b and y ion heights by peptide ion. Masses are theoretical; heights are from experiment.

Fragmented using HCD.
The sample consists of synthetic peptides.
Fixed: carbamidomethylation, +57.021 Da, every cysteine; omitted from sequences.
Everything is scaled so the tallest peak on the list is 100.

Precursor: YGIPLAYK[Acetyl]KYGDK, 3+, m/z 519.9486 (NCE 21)
221.092 (6) (b2)
334.176 (6) (b3)
507.766 (1) (y8++)
564.308 (2) (y9++)
612.835 (100) (y10++)
669.377 (8) (y11++)
697.888 (19) (y12++)

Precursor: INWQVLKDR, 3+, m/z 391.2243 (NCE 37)
175.119 (100) (y1)
228.134 (10) (b2)
266.166 (4) (y4++)
290.146 (28) (y2)
315.700 (2) (y5++)
379.730 (2) (y6++)
414.214 (4) (b3)
418.241 (34) (y3)
472.769 (2) (y7++)
499.277 (1) (b8++)
531.325 (62) (y4)
630.393 (79) (y5)
758.452 (42) (y6)
944.531 (2) (y7)

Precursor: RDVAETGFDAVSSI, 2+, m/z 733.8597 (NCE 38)
132.102 (17) (y1)
219.134 (27) (y2)
272.135 (6) (b2)
306.166 (5) (y3)
365.180 (2) (b7++)
371.204 (5) (b3)
438.714 (2) (b8++)
442.241 (10) (b4)
496.228 (4) (b9++)
531.746 (1) (b10++)
571.283 (29) (b5)
672.331 (15) (b6)
729.353 (31) (b7)
876.421 (9) (b8)
991.448 (100) (b9)
1062.485 (48) (b10)
1161.553 (8) (b11)
1248.585 (3) (b12)

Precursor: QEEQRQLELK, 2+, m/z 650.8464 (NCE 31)
147.113 (61) (y1)
258.108 (17) (b2)
260.197 (100) (y2)
336.159 (1) (b5++)
387.151 (10) (b3)
389.239 (15) (y3)
400.188 (5) (b6++)
456.730 (9) (b7++)
457.775 (10) (y7++)
502.324 (6) (y4)
521.252 (30) (b8++)
522.296 (19) (y8++)
577.794 (15) (b9++)
586.817 (9) (y9++)
630.382 (5) (y5)
671.311 (7) (b5)
786.483 (7) (y6)
799.369 (8) (b6)
912.453 (17) (b7)
914.542 (13) (y7)
1041.496 (100) (b8)
1043.584 (21) (y8)
1154.580 (35) (b9)
1172.627 (10) (y9)

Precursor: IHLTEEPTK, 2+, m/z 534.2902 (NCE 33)
147.113 (20) (y1)
248.160 (15) (y2)
251.150 (100) (b2)
345.213 (71) (y3)
364.234 (20) (b3)
465.282 (2) (b4)
474.256 (13) (y4)
477.748 (77) (y8++)
594.325 (3) (b5)
603.298 (7) (y5)
704.346 (46) (y6)
723.367 (10) (b6)
817.430 (82) (y7)
921.468 (1) (b8)
954.489 (5) (y8)

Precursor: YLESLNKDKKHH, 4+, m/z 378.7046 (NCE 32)
156.077 (100) (y1)
275.166 (7) (y4++)
277.155 (7) (b2)
293.136 (11) (y2)
332.680 (2) (y5++)
396.727 (4) (y6++)
421.231 (7) (y3)
453.749 (12) (y7++)
510.291 (6) (y8++)
549.326 (5) (y4)
553.807 (15) (y9++)
610.338 (3) (b10++)
618.328 (9) (y10++)
664.353 (10) (y5)
792.448 (3) (y6)
906.490 (3) (y7)

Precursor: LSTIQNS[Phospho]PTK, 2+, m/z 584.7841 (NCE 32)
147.113 (46) (y1)
201.123 (46) (b2)
248.160 (8) (y2)
302.171 (9) (b3)
345.213 (58) (y3)
377.660 (12) (y6++)
434.202 (13) (y7++)
512.212 (15) (y4)
626.255 (52) (y5)
754.313 (22) (y6)
867.397 (100) (y7)
968.445 (91) (y8)
1055.477 (85) (y9)

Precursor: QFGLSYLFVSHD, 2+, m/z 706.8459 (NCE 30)
271.104 (73) (y2)
276.134 (32) (b2)
333.156 (27) (b3)
358.136 (100) (y3)
446.240 (4) (b4)
457.204 (47) (y4)
533.272 (2) (b5)
604.273 (71) (y5)
717.357 (53) (y6)
880.420 (43) (y7)
967.452 (83) (y8)
1080.536 (9) (y9)
1137.557 (51) (y10)
1284.626 (7) (y11)

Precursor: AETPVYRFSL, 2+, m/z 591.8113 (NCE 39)
132.102 (6) (y1)
201.087 (71) (b2)
219.134 (6) (y2)
302.135 (6) (b3)
366.202 (2) (y3)
409.214 (2) (b7++)
441.248 (20) (y7++)
522.303 (12) (y4)
685.367 (80) (y5)
784.435 (62) (y6)
817.420 (1) (b7)
881.488 (100) (y7)
982.536 (14) (y8)

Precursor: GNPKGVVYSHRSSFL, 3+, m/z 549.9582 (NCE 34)
132.102 (64) (y1)
172.072 (47) (b2)
269.124 (7) (b3)
279.170 (20) (y2)
373.701 (26) (y6++)
417.217 (22) (y7++)
453.234 (3) (y4)
454.241 (9) (b5)
498.749 (26) (y8++)
548.283 (20) (y9++)
553.309 (45) (b6)
597.817 (4) (y10++)
598.320 (6) (b11++)
609.336 (37) (y5)
626.328 (60) (y11++)
652.378 (41) (b7)
685.352 (20) (b13++)
690.375 (63) (y12++)
738.902 (62) (y13++)
746.394 (65) (y6)
758.886 (13) (b14++)
815.441 (11) (b8)
833.426 (100) (y7)
996.490 (76) (y8)
1095.558 (30) (y9)
1194.627 (6) (y10)
1251.648 (28) (y11)
1379.743 (4) (y12)

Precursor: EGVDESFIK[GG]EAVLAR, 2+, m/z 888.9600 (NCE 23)
175.119 (24) (y1)
187.071 (9) (b2)
246.156 (40) (y2)
359.240 (71) (y3)
401.167 (21) (b4)
458.309 (35) (y4)
529.346 (23) (y5)
530.209 (23) (b5)
658.388 (42) (y6)
688.880 (15) (y11++)
746.394 (50) (y12++)
764.310 (19) (b7)
824.439 (27) (y14++)
877.394 (27) (b8)
900.526 (100) (y7)
1013.610 (47) (y8)
1119.532 (17) (b9)
1160.679 (45) (y9)
1247.711 (64) (y10)
1376.753 (20) (y11)
1418.680 (28) (b12)
1531.764 (16) (b13)